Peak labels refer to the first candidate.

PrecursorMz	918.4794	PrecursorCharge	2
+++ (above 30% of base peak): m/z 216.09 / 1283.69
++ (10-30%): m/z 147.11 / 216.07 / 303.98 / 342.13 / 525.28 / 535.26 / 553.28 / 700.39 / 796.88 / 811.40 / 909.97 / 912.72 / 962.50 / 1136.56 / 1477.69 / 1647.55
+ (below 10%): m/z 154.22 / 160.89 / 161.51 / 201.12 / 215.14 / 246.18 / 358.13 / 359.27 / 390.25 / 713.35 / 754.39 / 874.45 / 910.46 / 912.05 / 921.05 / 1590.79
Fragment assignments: 147.11 [y1], 246.18 [y2], 359.27 [y3], 700.39 [y6], 874.45 [y8], 1283.69 [y12], 754.39 [y14++], 811.40 [y15++], 215.14 [b2], 553.28 [b5], 962.50 [b9], 525.28 [b10++], 1136.56 [b11], 1477.69 [b14], 1590.79 [b15], 535.26 [b5-H2O], 909.97 [p-NH3++], 201.12 [internal-LS], 342.13 [internal-PED]
Candidate peptides:
#1 TINSHPQALSSPEDLVK | high, 99%
Molecular formula: C79H130N22O28 | Calculated monoisotopic mass: 1834.9425 Da | Intensity explained: 58% | Bonds covered: 9 of 16 | Protein match: Ubiquitin like modifier activating enzyme 7 (UBA7, F6Q4D3) | Species: Bos taurus | Precursor neutral mass: 1834.944 Da | Residues the ladder does not order: T1-I2, S4-H5, P6-L9, P12-D14

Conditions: The sample material stems from Bos taurus. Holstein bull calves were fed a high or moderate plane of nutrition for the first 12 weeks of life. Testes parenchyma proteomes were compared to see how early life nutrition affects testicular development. The sample: material: testes parenchyma. Peptides were produced with trypsin as the protease. Instrument = Q Exactive; fragmentation = HCD.